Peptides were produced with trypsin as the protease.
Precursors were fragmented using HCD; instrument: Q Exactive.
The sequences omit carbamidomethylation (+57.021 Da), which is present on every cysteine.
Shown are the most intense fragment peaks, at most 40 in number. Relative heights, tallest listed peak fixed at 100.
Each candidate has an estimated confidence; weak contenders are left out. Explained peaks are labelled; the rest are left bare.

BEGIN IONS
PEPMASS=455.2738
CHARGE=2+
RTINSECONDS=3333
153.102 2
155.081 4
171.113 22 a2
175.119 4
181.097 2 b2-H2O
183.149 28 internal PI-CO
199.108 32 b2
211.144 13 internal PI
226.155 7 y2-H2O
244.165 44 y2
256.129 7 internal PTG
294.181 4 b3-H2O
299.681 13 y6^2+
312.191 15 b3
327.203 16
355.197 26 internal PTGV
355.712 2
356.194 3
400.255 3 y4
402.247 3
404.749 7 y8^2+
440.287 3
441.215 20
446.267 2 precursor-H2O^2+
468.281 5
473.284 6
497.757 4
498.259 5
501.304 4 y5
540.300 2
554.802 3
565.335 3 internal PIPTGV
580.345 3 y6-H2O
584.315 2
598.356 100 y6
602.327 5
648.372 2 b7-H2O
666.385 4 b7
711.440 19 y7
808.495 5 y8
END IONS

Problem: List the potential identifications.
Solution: TPIPTGVPK - very high